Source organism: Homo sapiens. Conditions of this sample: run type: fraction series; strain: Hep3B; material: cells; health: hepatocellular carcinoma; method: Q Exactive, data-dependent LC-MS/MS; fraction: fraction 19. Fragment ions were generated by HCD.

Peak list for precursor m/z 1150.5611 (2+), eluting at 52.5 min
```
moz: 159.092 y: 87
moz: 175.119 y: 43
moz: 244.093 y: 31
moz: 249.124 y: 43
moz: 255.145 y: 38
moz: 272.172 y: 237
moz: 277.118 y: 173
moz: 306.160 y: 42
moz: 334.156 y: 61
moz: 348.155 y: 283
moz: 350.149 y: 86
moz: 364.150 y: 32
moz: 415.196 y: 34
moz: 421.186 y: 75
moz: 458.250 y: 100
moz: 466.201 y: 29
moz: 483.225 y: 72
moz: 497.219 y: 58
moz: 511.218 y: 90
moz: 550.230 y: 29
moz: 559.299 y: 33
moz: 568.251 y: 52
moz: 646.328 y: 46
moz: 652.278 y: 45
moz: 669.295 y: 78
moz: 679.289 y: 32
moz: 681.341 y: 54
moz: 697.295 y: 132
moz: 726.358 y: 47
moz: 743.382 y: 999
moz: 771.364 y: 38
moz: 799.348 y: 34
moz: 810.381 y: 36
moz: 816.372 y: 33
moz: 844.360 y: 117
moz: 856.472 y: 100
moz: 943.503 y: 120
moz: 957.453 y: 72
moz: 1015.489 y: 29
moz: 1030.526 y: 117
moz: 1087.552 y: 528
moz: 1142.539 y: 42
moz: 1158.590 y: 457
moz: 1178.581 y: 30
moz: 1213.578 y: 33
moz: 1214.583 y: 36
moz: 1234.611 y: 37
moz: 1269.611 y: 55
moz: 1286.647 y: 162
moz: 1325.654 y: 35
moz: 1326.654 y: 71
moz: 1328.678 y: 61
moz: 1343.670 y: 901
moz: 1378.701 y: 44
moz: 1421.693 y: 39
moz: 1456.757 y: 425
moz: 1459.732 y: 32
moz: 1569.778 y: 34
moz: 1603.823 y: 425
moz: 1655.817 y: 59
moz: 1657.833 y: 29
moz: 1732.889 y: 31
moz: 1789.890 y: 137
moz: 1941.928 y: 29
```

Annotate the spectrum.
159.09 imm. W, 175.12 y(1), 249.12 a(2), 255.15 y(2)-NH3, 272.17 y(2), 277.12 b(2), 306.16 int. WF-CO, 334.16 int. WF, 348.16 b(3), 350.15 int. YW, 364.15 int. EAY, 421.19 int. AYW, 458.25 y(3), 483.23 a(4), 497.22 int. YWF, 511.22 b(4), 550.23 int. EAYW, 559.30 y(4), 568.25 int. AYWF, 646.33 y(5), 679.29 b(5)-H2O, 697.30 b(5), 726.36 y(6)-NH3, 743.38 y(6), 816.37 a(6), 844.36 b(6), 856.47 y(7), 943.50 y(8), 957.45 b(7), 1030.53 y(9), 1087.55 y(10), 1142.54 b(9), 1158.59 y(11), 1213.58 b(10), 1214.58 b(10) isotope, 1269.61 y(12)-NH3, 1286.65 y(12), 1325.65 y(13)-H2O, 1326.65 y(13)-NH3, 1343.67 y(13), 1456.76 y(14), 1603.82 y(15), 1789.89 y(16)

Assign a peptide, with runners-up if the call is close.
FEAYWFLGQAGSSIPSTWPR [99%]

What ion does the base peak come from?
The annotation at m/z 743.382 is y(6), which stands for the last 6 residues (PSTWPR), charge 1+.